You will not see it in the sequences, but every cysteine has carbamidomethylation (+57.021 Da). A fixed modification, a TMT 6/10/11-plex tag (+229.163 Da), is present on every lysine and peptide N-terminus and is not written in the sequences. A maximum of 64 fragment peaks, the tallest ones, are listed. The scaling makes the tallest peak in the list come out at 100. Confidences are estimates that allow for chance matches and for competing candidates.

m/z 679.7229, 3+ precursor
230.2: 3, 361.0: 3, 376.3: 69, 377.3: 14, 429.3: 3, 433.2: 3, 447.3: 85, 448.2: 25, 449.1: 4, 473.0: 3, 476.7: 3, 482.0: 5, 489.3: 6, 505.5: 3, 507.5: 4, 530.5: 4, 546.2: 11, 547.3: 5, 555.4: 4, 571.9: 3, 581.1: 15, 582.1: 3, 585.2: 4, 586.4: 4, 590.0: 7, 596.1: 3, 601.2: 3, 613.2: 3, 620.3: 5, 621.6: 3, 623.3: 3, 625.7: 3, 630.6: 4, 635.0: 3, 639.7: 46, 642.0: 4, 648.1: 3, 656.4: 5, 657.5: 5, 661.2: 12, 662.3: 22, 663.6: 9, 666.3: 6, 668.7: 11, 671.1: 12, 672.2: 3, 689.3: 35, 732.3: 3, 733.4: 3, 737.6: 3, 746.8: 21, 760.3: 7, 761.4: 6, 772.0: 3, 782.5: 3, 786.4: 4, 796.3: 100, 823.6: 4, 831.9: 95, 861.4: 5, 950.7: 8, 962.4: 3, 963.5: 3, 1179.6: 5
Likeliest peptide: ELLFETSEVVDVAK - confident
PTMs: only the fixed ones | Chemical formula: C87[13C]8H155N17[15N]2O29 | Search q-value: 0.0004 | Neutral mass: 2036.147 Da
Annotated peaks: [(376.3, "y1"), (377.3, "y1 M+1"), (447.3, "y2"), (448.2, "y2 M+1"), (546.2, "y3"), (547.3, "y3 M+1"), (585.2, "b3"), (639.7, "b9(2+)"), (661.2, "y4"), (689.3, "b10(2+)"), (732.3, "b4"), (746.8, "b11(2+)"), (760.3, "y5"), (796.3, "b12(2+)"), (831.9, "b13(2+)"), (861.4, "b5"), (962.4, "b6")]

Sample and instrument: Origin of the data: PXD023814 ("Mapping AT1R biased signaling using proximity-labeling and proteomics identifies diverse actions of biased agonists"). Source species: Homo sapiens. Sample conditions: material: cells (streptavidin-enriched proximity-labeled proteins); genotype: doxycycline-inducible AT1R-APEX overexpression; extract: biotin-streptavidin enrichment; method: TMT multiplexed labeling, Orbitrap. Protease for the digest: trypsin. The spectra were recorded with CID fragmentation. Fragment m/z values are accurate only to about 0.5.